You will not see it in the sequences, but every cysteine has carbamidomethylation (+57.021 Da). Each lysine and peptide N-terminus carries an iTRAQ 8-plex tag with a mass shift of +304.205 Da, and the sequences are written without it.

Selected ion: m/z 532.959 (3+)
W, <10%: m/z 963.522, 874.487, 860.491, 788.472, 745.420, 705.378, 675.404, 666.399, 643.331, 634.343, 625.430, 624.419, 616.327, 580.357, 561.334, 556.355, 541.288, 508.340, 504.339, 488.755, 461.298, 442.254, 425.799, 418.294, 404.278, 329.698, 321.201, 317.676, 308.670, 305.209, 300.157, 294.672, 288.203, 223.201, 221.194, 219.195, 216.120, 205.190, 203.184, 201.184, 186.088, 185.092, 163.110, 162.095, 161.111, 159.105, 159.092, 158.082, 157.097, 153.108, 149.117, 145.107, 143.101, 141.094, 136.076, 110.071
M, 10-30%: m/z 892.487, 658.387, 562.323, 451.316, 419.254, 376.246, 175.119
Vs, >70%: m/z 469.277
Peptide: NNTAFSPSSVLR
Est. probability: 99%
Chemical formula: C62[13C]7H113N20[15N]O22 | Calculated monoisotopic mass: 1595.8574 Da | Share of listed intensity explained: 24% | Bond coverage: 8 of 11 | Species: Phaeodactylum tricornutum | Order not fixed by the main ion series: N2-T3, S8-V10
Fragment assignments: y1 at 175.119 | y2 at 288.203 | y5 at 561.334 | y6 at 658.387 | y6^2+ at 329.698 | y7 at 745.420 | y8 at 892.487 | y9 at 963.522 | b1 at 419.254 | b3 at 634.343 | b4 at 705.378 | y8-H2O at 874.487 | b3-H2O at 616.327

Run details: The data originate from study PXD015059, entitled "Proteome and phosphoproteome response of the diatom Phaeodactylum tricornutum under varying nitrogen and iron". organism=Phaeodactylum tricornutum. The sample: material: cells. For digestion, trypsin was used. Acquisition was done on LTQ Orbitrap Velos.